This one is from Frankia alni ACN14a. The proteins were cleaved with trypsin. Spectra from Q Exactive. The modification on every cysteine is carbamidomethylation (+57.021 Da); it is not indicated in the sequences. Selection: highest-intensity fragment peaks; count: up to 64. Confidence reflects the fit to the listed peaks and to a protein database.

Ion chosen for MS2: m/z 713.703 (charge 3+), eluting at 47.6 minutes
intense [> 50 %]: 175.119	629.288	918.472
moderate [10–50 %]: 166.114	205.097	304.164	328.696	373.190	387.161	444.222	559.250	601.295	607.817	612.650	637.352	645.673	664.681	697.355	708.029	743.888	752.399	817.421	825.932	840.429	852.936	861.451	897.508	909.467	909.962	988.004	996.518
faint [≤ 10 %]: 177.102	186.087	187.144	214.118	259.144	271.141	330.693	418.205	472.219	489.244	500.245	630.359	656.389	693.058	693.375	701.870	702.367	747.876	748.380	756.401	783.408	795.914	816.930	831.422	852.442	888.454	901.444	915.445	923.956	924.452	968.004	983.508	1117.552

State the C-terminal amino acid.
R, arginine.

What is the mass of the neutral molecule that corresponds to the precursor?
Take the m/z, subtract 1.00728, multiply what remains by 3, and you get 2138.087 Da.

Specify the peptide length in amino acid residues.
18 residues in total.

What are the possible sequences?
FGVNAFTESLRQEVTERR (firm, 99%)

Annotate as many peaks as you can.
y1 (175.12) | y2++ (166.11) | y5++ (330.69) | y10++ (637.35) | y11++ (701.87) | y12++ (752.40) | y13++ (825.93) | y14++ (861.45) | y15++ (918.47) | y15+++ (612.65) | y16++ (968.00) | y16+++ (645.67) | y17++ (996.52) | y17+++ (664.68) | b2 (205.10) | b3 (304.16) | b4 (418.21) | b5 (489.24) | b15++ (840.43) | y12-NH3++ (743.89) | y13-H2O++ (816.93) | y13-NH3++ (817.42) | y14-H2O++ (852.44) | y14-NH3++ (852.94) | y15-H2O++ (909.47) | y15-NH3++ (909.96) | y17-NH3++ (988.00) | b5-NH3 (472.22) | b15-H2O++ (831.42) | a2 (177.10) | prec-NH3+++ (708.03) | internal NA (186.09) | internal VN (214.12) | internal GVN (271.14) | y11++ isotope (702.37)